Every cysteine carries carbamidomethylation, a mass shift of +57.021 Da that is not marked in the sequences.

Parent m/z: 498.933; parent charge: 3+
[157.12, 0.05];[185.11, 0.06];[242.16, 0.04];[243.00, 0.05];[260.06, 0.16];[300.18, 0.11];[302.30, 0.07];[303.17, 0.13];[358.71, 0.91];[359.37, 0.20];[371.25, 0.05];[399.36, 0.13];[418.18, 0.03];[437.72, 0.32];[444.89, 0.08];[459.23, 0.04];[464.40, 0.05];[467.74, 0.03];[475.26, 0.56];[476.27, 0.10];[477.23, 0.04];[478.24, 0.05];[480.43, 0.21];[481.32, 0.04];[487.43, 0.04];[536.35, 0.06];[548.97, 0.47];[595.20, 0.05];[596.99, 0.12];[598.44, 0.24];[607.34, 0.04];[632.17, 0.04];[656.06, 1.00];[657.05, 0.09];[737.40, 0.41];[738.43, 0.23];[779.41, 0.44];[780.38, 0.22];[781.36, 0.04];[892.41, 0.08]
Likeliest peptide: ALDVHAGDLKGN[Deamidated]GAR
Conf.: very high
Not ruled out: none
Molecular formula: C62H103N21O22
Bonds covered: 10 of 14
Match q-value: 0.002
Neutral mass: 1493.777 Da
Order not fixed by the main ion series: A1-L2, G7-D8, G13-R15
Explained peaks:
185.11: b2
300.18: b3
302.30: y6++
303.17: y3
358.71: y7++
371.25: a4
399.36: b4 or y12+++
418.18: y4
437.72: y13+++ or b9-H2O++
444.89: y9++
475.26: y5
476.27: y5 isotope
480.43: y10++
536.35: b5
548.97: y11++
596.99: b12++
598.44: y12++
607.34: b6
656.06: y13++
779.41: b8
780.38: b8 isotope
892.41: b9

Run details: The sample: organism: Azotobacter chroococcum; strain: NCIMB 8003; material: cells. enzyme=trypsin. Recorded with CID fragmentation (instrument: Orbitrap Fusion). Fragment masses are of low resolution, good to about 0.5 m/z.